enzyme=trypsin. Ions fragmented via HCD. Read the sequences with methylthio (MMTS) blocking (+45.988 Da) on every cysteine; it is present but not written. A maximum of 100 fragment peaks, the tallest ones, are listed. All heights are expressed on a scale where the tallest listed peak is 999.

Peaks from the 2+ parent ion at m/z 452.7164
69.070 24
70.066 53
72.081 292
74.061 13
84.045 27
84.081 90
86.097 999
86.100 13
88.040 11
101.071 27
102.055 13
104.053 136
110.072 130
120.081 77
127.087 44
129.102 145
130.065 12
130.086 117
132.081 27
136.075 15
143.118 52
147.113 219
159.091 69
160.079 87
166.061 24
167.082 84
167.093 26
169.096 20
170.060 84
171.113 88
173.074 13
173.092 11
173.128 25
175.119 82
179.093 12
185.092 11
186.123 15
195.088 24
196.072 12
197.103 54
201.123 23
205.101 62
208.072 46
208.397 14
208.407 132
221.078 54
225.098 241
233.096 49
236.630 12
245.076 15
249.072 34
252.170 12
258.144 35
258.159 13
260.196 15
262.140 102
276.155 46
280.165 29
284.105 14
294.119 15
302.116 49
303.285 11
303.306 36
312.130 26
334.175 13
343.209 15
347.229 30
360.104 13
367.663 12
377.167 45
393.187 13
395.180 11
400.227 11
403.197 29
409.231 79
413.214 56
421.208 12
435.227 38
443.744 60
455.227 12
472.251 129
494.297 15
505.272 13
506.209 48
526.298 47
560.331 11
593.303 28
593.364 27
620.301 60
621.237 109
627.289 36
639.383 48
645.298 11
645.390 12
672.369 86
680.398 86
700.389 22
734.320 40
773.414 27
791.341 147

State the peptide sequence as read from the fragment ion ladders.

Since the precursor at m/z 452.7164 has charge 2+, its neutral mass is 903.418 Da.

y-ion series, C-terminus onward, starting at 19.018 (water plus a proton):
y1 147.113: +128.095 = K
y2 262.140: +115.027 = D
y3 377.167: +115.027 = D
y4 506.209: +129.042 = E
y5 621.237: +115.028 = D
y6 734.320: +113.083 = L/I
y7 791.341: +57.021 = G
Beyond the last y ion, up to the whole peptide (MH+): 113.08 = L/I

Spectrum assigned to IGIDEDDK (calc. 903.419 Da). The masses do not tell L from I, so that choice is not read from the ladders.

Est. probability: 0.99
Assigned peaks:
imm E-H2O: 84.045
imm K-NH3: 84.081
imm L/I: 86.097
imm D: 88.040
imm E: 102.055
y(1)-H2O: 129.102
y(1)-NH3: 130.086
a(2): 143.118
y(1): 147.113
b(2): 171.113
y(2): 262.140
y(5)-H2O++: 302.116
int DED: 360.104
y(6)++: 367.663
y(3): 377.167
y(4): 506.209
y(5): 621.237
y(6): 734.320
y(7): 791.341
Likely co-fragmented peptide: SHSVFSIK (2+, m/z 452.75): b(2) 225.098, y(2) 260.196, b(3) 312.130, y(3) 347.229, y(4) 494.297, y(5) 593.364, b(6) 645.298, y(6) 680.398